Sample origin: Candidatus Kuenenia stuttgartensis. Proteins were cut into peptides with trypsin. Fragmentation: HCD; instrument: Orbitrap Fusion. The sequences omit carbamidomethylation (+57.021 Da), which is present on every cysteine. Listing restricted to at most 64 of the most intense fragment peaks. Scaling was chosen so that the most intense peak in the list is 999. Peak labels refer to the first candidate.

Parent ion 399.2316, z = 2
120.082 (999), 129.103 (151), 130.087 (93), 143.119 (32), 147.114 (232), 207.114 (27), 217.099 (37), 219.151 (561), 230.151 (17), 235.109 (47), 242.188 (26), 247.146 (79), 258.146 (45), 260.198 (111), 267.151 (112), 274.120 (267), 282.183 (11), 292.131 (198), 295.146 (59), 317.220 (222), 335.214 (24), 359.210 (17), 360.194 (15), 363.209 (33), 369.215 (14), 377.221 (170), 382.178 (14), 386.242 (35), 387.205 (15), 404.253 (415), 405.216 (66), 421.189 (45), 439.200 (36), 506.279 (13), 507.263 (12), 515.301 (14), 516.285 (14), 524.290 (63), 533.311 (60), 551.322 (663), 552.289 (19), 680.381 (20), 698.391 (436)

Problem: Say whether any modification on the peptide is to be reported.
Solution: Negative.

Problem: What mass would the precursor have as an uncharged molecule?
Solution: Neutral mass = 2 × (m/z − 1.00728) = 796.449 Da.

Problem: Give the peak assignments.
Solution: [(147.114, "y1"), (260.198, "y2"), (317.220, "y3"), (404.253, "y4"), (551.322, "y5"), (698.391, "y6"), (247.146, "b2"), (129.103, "y1-H2O"), (130.087, "y1-NH3"), (242.188, "y2-H2O"), (386.242, "y4-H2O"), (533.311, "y5-H2O"), (680.381, "y6-H2O"), (219.151, "a2"), (207.114, "internal FS-CO"), (217.099, "internal FS-H2O"), (235.109, "internal FS"), (258.146, "internal SGL"), (267.151, "internal FF-CO"), (274.120, "internal FSG-H2O"), (292.131, "internal FSG"), (295.146, "internal FF"), (382.178, "internal FFS"), (405.216, "internal FSGL"), (439.200, "internal FFSG"), (120.082, "imm. F")]

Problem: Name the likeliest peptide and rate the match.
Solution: VFFSGLK (prob. 99%)

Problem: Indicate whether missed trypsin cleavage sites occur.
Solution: No missed sites.

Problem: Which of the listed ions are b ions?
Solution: b2.